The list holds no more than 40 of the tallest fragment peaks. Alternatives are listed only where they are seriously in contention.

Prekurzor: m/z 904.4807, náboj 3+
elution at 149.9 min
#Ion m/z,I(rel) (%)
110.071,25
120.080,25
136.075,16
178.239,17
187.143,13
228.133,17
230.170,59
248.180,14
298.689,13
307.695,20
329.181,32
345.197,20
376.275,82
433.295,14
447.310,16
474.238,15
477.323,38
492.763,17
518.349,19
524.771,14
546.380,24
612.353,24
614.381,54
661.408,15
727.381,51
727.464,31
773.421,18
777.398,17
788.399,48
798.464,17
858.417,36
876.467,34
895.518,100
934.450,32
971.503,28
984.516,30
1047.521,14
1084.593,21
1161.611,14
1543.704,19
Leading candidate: [TMT6plex]-DGPLN[Deamidated]MILDDGGDLTNLIHTK[TMT6plex]
Posterior probability: 0.99
Modified residues: a TMT 6/10/11-plex tag on the N-terminus, deamidation on N5 and a TMT 6/10/11-plex tag on K21
Elemental formula: C112[13C]8H197N27[15N]2O39S
Monoisotopic mass: 2710.4253 Da
Precursor mass error: -1.9 ppm
Backbone bonds with an ion: 11 of 20
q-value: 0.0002
Protein: S-adenosyl-L-homocysteine hydrolase NAD binding domain-containing protein (AHCY, A0ABI7Z0G6)
Protein positions: 130-150
Residues the ladder does not order: G2-L4, D9-D13, L14-L17
Peak assignments: 376.275 [y(1)]; 477.323 [y(2)]; 614.381 [y(3)]; 307.695 [y(3) 2+]; 727.464 [y(4)]; 345.197 [b(1)]; 612.353 [b(4)]; 727.381 [b(5)]; 858.417 [b(6)]; 971.503 [b(7)]; 1084.593 [b(8)]; 1543.704 [b(13)]; 298.689 [y(3)-H2O 2+]; 984.516 [y(16)-NH3 2+]; 228.133 [internal NL]; 329.181 [internal LTN]; 110.071 [H immonium]; 230.170 [tag ion]

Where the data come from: This one is from Felis catus. Sample details: material: kidney cortex. Protein digestion was performed with trypsin. The mass spectrometer used for acquisition was Orbitrap Fusion Lumos.